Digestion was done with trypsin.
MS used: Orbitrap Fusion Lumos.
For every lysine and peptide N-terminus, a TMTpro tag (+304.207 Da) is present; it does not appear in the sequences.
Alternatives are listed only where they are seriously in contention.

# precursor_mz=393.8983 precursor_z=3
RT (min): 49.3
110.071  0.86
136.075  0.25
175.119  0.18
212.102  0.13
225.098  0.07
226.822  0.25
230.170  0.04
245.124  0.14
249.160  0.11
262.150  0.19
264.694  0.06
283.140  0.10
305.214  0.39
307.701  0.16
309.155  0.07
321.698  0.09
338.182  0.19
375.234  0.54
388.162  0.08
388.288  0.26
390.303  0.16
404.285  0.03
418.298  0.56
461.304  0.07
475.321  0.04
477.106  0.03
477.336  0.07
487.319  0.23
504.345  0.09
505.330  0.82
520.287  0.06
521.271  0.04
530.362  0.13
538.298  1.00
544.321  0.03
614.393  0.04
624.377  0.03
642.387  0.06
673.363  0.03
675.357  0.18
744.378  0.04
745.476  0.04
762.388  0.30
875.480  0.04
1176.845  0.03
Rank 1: LSHYLSR, near certain
Calculated monoisotopic mass: 1178.6732 Da; Error: -0.1 ppm; Explained intensity: 79%; Backbone bonds with an ion: 6 of 6; Precursor neutral mass: 1178.673 Da; Order taken from the database: none
Fragment matches:
175.119 → y1
262.150 → y2
375.234 → y3
538.298 → y4
675.357 → y5
338.182 → y5^2
762.388 → y6
418.298 → b1
505.330 → b2
642.387 → b3
321.698 → b3^2
245.124 → y2-NH3
520.287 → y4-H2O
521.271 → y4-NH3
744.378 → y6-H2O
487.319 → b2-H2O
624.377 → b3-H2O
390.303 → a1
477.336 → a2
614.393 → a3
225.098 → internal-SH
388.162 → internal-SHY
110.071 → immonium H
136.075 → immonium Y
305.214 → tag ion